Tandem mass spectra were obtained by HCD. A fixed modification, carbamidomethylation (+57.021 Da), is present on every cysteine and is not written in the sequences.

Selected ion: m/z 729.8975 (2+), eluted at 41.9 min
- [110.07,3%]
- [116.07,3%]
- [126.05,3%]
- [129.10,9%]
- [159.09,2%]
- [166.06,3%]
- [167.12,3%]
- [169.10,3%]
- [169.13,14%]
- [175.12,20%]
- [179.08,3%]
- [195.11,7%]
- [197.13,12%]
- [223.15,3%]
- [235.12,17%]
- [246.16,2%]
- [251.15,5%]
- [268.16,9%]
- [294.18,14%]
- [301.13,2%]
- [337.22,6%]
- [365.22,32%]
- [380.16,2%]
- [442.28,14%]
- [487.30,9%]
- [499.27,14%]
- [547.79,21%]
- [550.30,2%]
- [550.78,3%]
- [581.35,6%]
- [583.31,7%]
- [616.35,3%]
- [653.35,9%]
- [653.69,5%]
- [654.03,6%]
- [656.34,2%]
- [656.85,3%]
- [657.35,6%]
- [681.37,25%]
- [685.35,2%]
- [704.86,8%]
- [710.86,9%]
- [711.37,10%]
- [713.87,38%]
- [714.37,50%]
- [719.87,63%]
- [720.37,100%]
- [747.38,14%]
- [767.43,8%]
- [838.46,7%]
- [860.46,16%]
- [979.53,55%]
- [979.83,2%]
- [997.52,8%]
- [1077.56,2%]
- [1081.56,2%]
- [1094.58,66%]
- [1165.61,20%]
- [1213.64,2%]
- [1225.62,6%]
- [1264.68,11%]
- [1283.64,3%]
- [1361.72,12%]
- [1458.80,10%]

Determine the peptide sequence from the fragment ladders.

With m/z 729.8975 and charge 2+, the precursor has a neutral mass of 1457.780 Da.

The y series is read from the C-terminus and starts from water plus a proton (19.018):
y1 175.12: +156.10 = R
y2 246.16: +71.04 = A
y4 487.30: +241.14 = a mass that would fit L/I + Q
y6 747.38: +260.08 = a mass that would fit E + M
y7 860.46: +113.08 = L/I
y8 997.52: +137.06 = H
y9 1094.58: +97.06 = P
y10 1165.61: +71.03 = A
y11 1264.68: +99.07 = V
How far from the last y ion to MH+? 194.11 = possibly P + P

Start at 1.007 (a proton) and follow the b series from the N-terminus:
b2 195.11: +194.10 = possibly P + P
b3 294.18: +99.07 = V
b4 365.22: +71.04 = A
b ion 1213.64: +848.42 = a stretch of undetermined residues
Subtract the last b ion from the whole peptide (MH+, less water): 227.14 = a mass that would fit A + R, or L/I + N, or Q + V

That gives [gap 194.10]VAPHL[gap 260.08][gap 241.14]AR; these steps do not settle the rest. Each L may be isoleucine.

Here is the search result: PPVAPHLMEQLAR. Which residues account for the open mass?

PP weighs 194.106, for the gap of 194.10.
ME weighs 260.083, for the gap of 260.08.
QL weighs 241.143, for the gap of 241.14.
The whole peptide comes to 1457.781 Da, against 1457.780 measured.

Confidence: 99%
Assignments: 110.07 is imm. H, 167.12 is a2, 169.10 is internal-AP, 169.13 is internal-PV-CO, 175.12 is y1, 195.11 is b2, 197.13 is internal-PV, 223.15 is internal-HL-CO, 235.12 is internal-PH, 246.16 is y2, 251.15 is internal-HL, 268.16 is internal-PVA, 294.18 is b3, 337.22 is a4, 365.22 is b4, 487.30 is y4, 499.27 is y8++, 547.79 is y9++, 550.78 is b10++, 583.31 is y10++, 681.37 is y12++, 747.38 is y6, 860.46 is y7, 997.52 is y8, 1077.56 is y9-NH3, 1094.58 is y9, 1165.61 is y10, 1213.64 is b11, 1264.68 is y11